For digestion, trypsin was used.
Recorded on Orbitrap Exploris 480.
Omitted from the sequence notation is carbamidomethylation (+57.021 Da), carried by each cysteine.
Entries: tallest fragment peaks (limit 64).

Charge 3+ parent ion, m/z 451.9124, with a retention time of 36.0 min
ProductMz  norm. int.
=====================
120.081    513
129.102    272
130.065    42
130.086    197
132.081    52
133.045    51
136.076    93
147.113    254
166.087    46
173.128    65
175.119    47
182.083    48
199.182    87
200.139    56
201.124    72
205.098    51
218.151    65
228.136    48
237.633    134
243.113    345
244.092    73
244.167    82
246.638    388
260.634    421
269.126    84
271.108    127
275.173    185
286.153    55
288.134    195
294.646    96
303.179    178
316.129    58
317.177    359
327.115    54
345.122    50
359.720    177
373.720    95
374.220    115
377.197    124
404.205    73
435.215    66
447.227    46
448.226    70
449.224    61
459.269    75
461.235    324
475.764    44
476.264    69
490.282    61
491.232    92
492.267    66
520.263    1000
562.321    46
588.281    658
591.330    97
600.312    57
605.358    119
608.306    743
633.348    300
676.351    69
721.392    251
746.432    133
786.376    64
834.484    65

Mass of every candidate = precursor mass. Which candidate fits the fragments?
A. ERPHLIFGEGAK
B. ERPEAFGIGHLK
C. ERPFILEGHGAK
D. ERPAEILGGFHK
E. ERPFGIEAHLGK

It's A: ERPHLIFGEGAK.

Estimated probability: 0.98
Peak identities:
147.113: y1 +K
218.151: y2 +A
275.173: y3 +G
461.235: y5 +GE
608.306: y6 +F
721.392: y7 +I
834.484: y8 +L
286.153: b2 +ER
520.263: b4 +PH
260.634: b4^2
633.348: b5 +L
317.177: b5^2
746.432: b6 +I
373.720: b6^2
475.764: b8^2 +FG
129.102: y1-18
130.086: y1-17
200.139: y2-18
201.124: y2-17
269.126: b2-17
492.267: a4
205.098: internal FG
244.092: internal GEG
447.227: internal IFGE
120.081: imm(F)